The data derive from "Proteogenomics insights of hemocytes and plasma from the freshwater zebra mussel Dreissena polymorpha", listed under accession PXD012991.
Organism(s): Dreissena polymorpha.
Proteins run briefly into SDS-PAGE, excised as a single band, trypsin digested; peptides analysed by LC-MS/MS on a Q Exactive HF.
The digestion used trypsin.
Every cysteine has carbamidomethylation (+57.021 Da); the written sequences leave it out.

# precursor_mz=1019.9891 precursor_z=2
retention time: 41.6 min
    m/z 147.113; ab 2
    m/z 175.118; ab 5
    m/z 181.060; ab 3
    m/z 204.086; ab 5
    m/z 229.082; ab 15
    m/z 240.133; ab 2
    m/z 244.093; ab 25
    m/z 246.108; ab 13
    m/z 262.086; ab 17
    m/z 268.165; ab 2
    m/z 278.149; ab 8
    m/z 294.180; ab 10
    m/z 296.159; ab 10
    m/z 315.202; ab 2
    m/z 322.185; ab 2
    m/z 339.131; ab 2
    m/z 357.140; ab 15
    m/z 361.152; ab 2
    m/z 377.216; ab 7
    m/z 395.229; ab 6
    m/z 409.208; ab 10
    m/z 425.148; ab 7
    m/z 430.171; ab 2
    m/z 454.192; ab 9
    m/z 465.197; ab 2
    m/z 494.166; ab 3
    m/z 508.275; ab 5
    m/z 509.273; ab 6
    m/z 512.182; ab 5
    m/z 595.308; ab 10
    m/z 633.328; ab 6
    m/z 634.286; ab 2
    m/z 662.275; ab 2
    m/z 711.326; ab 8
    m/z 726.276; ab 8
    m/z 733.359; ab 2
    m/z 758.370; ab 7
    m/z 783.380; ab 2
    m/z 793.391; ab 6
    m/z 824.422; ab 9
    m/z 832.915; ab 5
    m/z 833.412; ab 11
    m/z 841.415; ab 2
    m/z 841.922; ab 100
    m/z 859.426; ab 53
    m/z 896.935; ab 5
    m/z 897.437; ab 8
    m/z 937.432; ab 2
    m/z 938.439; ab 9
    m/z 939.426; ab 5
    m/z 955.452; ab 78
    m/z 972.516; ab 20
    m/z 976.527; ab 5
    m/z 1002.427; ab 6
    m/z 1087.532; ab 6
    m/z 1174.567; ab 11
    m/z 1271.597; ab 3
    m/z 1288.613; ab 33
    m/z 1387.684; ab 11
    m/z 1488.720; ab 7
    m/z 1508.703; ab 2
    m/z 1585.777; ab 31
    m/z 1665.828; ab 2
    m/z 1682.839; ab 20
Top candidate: (ac)-ADQPPTVNSDIPENSKER (prob. 99%)
Mods: acetylation on the N-terminus
Chemical formula: C84H135N25O34
Calculated mass: 2037.9603 Da
Cleavages seen: 12 of 17
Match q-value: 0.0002
Observed mass: 2037.964 Da
Residues the ladder does not order: A1-D2, P12-E13, N14-E17
Peak identities: y1 (175.118), y5 (633.328), y7 (859.426), y8 (972.516), y9 (1087.532), y10 (1174.567), y11 (1288.613), y12 (1387.684), y13 (1488.720), y14 (1585.777), y14++ (793.391), y15 (1682.839), y15++ (841.922), b2 (229.082), b3 (357.140), b4 (454.192), y7-H2O (841.415), y11-NH3 (1271.597), y15-NH3 (1665.828), y15-H2O++ (832.915), y15-NH3++ (833.412), y16-H2O++ (896.935), y16-NH3++ (897.437), b3-H2O (339.131), b6-H2O (634.286), b7-H2O (733.359), int DQ (244.093), int PPT-H2O (278.149), int PPT (296.159), int PPTV (395.229), int PPTVN (509.273)